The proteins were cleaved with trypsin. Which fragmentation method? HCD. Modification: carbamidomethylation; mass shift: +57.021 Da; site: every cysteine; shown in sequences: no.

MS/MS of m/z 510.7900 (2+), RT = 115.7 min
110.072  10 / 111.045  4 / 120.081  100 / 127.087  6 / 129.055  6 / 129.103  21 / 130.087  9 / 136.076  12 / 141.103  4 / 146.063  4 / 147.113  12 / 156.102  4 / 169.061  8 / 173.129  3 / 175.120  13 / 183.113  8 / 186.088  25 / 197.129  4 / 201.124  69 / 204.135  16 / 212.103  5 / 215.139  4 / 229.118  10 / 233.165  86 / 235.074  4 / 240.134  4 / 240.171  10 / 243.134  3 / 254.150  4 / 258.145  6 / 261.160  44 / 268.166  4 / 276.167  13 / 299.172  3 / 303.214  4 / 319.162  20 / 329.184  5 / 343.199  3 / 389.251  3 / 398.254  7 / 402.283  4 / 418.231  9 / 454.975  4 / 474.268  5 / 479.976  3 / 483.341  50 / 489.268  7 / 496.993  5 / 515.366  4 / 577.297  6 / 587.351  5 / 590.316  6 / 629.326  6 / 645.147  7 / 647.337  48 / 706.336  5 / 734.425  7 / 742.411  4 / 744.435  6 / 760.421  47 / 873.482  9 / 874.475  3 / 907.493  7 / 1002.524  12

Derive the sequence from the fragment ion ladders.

Precursor at m/z 510.7900 and 2+, hence neutral mass 1019.565 Da.

From a start of water plus a proton (19.018), the y ions read from the C-terminal end:
y1 147.113: +128.095 = K
y2 204.135: +57.022 = G
y3 319.162: +115.027 = D
y4 418.231: +99.069 = V
y5 489.268: +71.037 = A
y6 590.316: +101.048 = T
y7 647.337: +57.021 = G
y8 760.421: +113.084 = L/I
y9 907.493: +147.072 = F
Taking the last y ion from MH+ leaves 113.08 = L/I

b ladder (N-terminus first), start = proton (1.007):
b2 261.160: +260.153 = a mass that would fit F + L/I
b 874.475: +613.315 = an open gap
End of the b ladder to MH+ - H2O: 128.09 = K

The assignment is LFIGTAVDGK, and calculation gives its mass as 1019.565 Da. These steps cannot tell L from I.

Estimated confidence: 99%
Peaks accounted for: [(120.081, "immonium F"), (129.103, "y1-H2O"), (130.087, "y1-NH3"), (147.113, "y1"), (204.135, "y2"), (233.165, "a2"), (261.160, "b2"), (319.162, "y3"), (329.184, "GTAV internal"), (343.199, "IGTA internal"), (418.231, "y4"), (489.268, "y5"), (590.316, "y6"), (629.326, "y7-H2O"), (647.337, "y7"), (742.411, "y8-H2O"), (760.421, "y8"), (874.475, "b9"), (907.493, "y9")]